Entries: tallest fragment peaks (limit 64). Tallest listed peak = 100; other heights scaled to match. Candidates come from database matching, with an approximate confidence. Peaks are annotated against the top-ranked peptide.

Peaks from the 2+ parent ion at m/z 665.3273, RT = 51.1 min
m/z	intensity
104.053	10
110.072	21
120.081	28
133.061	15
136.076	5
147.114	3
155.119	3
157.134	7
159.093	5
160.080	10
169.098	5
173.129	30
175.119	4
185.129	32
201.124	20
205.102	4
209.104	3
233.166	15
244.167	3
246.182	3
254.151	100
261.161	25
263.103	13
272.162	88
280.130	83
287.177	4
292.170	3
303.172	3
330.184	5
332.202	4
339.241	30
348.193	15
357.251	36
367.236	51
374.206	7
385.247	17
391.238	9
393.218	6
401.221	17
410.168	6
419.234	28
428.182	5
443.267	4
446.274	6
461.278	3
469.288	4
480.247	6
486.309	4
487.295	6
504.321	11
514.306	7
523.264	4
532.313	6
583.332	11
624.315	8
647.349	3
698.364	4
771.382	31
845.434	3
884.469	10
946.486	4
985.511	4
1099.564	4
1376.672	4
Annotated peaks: y1 = 175.119, y4 = 523.264, y5 = 624.315, y6 = 771.382, y7 = 884.469, y8 = 985.511, y9 = 1099.564, b4-H2O = 428.182, immonium F = 120.081
Plausible peptides:
#1 ETNTIFTSFNR, probability 0.90
Calculated mass: 1328.6361 Da
Error: +3.0 ppm
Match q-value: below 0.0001
Species: Saccharomyces cerevisiae

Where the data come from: The sample derives from Saccharomyces cerevisiae. Recorded for this sample: material: mitochondria; genotype: wild type; method: Orbitrap Exploris 480, DDA positive mode. The peptides come from proteins digested with trypsin. For these spectra the fragmentation method was HCD.